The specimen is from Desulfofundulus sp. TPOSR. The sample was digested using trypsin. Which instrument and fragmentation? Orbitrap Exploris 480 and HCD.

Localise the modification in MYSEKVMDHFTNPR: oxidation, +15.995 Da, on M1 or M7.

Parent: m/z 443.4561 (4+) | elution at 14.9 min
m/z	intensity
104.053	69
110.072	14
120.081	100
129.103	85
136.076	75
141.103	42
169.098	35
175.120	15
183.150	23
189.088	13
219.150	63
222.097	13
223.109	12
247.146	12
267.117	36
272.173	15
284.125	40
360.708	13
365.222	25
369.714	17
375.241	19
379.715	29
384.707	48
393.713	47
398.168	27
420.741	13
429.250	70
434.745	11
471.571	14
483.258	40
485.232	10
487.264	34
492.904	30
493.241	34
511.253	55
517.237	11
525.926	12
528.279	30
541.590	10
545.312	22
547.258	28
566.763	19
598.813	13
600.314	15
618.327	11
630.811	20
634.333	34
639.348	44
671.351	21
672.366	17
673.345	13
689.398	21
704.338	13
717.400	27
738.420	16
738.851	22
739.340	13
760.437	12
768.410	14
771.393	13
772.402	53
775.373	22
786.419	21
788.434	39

The residue carrying it is M7: MYSEKVM[Oxidation]DHFTNPR. Ion(s) y12+++ at 492.904, y13+++ at 547.258 and y12++ at 738.851: match for M7, no match for M1.

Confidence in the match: 99%
Explained peaks: 104.05 [imm(M)]; 110.07 [imm(H)]; 120.08 [imm(F)]; 136.08 [imm(Y)]; 175.12 [y1]; 267.12 [a2]; 272.17 [y2]; 485.23 [y8-CH4SO++]; 487.26 [y4]; 492.90 [y12+++]; 493.24 [y12+++ isotope]; 517.24 [y8++]; 547.26 [y13+++]; 566.76 [y9++]; 598.81 [y10-CH4SO++]; 630.81 [y10++]; 634.33 [y5]; 738.85 [y12++]; 771.39 [y6]